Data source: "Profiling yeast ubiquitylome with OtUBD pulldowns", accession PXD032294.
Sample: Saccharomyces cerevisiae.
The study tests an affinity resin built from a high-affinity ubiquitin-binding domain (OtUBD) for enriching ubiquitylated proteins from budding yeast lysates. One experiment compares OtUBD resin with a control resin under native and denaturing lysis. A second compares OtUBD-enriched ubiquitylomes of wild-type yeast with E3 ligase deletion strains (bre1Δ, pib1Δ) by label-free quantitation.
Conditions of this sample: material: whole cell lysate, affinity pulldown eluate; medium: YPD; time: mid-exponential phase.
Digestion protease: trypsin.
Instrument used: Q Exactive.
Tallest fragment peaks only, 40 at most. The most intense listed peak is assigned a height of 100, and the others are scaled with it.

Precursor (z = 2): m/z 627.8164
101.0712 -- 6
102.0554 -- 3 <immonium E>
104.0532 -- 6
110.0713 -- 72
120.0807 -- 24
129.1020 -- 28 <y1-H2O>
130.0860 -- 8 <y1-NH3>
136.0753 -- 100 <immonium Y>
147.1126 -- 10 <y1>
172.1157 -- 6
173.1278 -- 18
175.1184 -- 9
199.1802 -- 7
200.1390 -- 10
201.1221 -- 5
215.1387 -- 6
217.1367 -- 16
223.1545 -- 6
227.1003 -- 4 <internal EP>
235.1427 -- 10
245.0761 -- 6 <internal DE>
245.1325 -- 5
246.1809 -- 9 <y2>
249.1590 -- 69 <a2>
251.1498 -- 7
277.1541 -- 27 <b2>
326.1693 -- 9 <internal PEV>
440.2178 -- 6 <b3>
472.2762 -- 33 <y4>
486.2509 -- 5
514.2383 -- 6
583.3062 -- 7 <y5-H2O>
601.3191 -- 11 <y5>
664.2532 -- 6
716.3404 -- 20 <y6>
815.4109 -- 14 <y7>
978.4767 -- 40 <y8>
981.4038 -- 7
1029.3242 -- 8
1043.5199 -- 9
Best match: YLYVDEPEVK
Confidence: 0.99
Could also be: none in contention
Mods: none
Formula: C59H87N11O19
Monoisotopic mass: 1253.6180 Da
Share of listed intensity explained: 61%
Bond coverage: 7 of 9
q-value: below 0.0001
From protein: 26S proteasome regulatory subunit RPN1 (RPN1, P38764)
Order not shown by the fragments: Y1-L2, P7-E8